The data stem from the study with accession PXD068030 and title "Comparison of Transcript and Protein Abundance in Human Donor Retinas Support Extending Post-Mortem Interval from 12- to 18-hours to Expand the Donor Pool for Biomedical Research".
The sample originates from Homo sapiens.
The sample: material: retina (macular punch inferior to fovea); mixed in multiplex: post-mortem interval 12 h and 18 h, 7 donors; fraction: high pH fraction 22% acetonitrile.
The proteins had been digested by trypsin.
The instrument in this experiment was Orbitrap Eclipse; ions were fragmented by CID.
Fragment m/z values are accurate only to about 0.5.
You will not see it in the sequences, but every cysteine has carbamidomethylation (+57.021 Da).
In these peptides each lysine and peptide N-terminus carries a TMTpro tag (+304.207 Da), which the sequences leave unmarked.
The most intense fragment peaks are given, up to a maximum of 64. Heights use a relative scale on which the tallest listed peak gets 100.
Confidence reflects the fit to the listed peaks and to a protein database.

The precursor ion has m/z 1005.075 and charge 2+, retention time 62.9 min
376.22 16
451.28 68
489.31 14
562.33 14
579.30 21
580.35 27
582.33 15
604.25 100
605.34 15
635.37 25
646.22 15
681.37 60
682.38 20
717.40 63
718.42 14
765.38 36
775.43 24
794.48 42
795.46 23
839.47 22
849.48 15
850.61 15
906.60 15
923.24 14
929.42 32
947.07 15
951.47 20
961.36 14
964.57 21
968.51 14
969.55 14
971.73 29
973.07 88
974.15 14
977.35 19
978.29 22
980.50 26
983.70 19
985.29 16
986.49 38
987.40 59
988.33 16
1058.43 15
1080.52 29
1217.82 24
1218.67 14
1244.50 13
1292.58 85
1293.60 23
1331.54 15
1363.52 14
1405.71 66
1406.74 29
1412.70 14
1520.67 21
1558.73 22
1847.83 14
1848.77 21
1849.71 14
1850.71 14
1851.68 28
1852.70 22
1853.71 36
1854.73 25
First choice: AIDLPDESVSVQK (0.99)
Chemical formula: C76[13C]14H151N17[15N]4O29 | Precursor neutral mass: 2008.135 Da
Peak assignments:
376.22 → b1
451.28 → y1
489.31 → b2
562.33 → y2-17
579.30 → y2
604.25 → b3
605.34 → b3 M+1
717.40 → b4
718.42 → b4 M+1
765.38 → y4
929.42 → b6
951.47 → y6
1058.43 → b7
1080.52 → y7
1244.50 → b9
1292.58 → y9
1293.60 → y9 M+1
1331.54 → b10
1405.71 → y10
1406.74 → y10 M+1
1412.70 → b11-18
1520.67 → y11
1558.73 → b12